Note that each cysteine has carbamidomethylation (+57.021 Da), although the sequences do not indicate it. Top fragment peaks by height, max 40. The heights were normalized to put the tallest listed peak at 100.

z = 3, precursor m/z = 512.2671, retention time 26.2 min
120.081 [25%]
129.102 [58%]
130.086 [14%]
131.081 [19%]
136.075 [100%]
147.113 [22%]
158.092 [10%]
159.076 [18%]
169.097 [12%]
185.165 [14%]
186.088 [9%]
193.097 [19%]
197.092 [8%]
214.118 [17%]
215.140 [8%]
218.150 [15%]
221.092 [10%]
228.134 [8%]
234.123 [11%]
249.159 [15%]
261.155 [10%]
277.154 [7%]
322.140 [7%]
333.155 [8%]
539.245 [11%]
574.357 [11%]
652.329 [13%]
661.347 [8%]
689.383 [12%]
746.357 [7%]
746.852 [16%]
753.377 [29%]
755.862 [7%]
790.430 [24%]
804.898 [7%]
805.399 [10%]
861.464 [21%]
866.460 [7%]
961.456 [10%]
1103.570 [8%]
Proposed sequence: VNFANQATDADKLK, firm, 99%
Modified residues: none; Formula: C66H107N19O23; Backbone bonds with an ion: 7 of 13; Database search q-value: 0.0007
Peak annotations:
| m/z | ion |
|---|---|
| 147.113 | y1 +K |
| 574.357 | y5 |
| 689.383 | y6 +D |
| 790.430 | y7 +T |
| 861.464 | y8 +A |
| 1103.570 | y10 +NQ |
| 661.347 | y12(2+) +FA |
| 214.118 | b2 +VN |
| 129.102 | y1-18 |
| 130.086 | y1-17 |
| 197.092 | b2-17 |
| 333.155 | internal NFA |
| 120.081 | immonium F |

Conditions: The digesting enzyme was trypsin. For these measurements the instrument was Q Exactive HF and fragmentation was done by HCD.